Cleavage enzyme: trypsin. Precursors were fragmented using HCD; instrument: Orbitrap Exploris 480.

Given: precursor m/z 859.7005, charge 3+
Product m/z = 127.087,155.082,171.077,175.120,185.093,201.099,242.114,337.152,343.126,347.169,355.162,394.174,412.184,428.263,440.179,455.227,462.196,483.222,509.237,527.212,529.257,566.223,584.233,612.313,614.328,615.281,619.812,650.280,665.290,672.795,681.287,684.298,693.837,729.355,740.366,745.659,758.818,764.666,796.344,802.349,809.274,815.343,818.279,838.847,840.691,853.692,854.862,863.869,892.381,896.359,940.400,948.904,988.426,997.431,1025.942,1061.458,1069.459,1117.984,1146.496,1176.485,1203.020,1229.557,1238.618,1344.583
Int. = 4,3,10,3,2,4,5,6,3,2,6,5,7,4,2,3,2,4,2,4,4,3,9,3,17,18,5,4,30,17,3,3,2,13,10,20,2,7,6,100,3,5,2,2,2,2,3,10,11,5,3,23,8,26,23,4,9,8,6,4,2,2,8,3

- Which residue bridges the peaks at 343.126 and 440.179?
  The step is 97.053; proline (P) has residue mass 97.053 and matches it.

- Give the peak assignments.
  y1 = 175.120; y4 = 428.263; y6 = 614.328; y7 = 729.355; y10 2+ = 529.257; y12 = 1229.557; y12 2+ = 615.281; y13 = 1344.583; y13 2+ = 672.795; y15 2+ = 758.818; y16 2+ = 815.343; y17 2+ = 863.869; y18 2+ = 892.381; y19 2+ = 948.904; y20 2+ = 997.431; y21 2+ = 1025.942; y22 2+ = 1069.459; y23 2+ = 1117.984; y24 2+ = 1146.496; y24 3+ = 764.666; y25 2+ = 1203.020; y25 3+ = 802.349; y26 3+ = 840.691; b4 = 343.126; b5 = 440.179; b6 = 527.212; b7 = 584.233; b8 = 681.287; b12 = 1061.458; b18 2+ = 838.847; y17-H2O 2+ = 854.862; y19-NH3 2+ = 940.400; y20-H2O 2+ = 988.426; b7-H2O = 566.223; a5 = 412.184; precursor-H2O 3+ = 853.692; internal-GP-CO = 127.087; internal-GP = 155.082; internal-P[Oxidation]G = 171.077; internal-PS = 185.093; internal-GPS = 242.114; internal-P[Oxidation]GPS = 355.162; internal-P[Oxidation]GPSGP = 509.237

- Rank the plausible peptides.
  GDP[Oxidation]GPSGPP[Oxidation]GPP[Oxidation]GDDGDRGDDGEVGPR (prob. 0.90)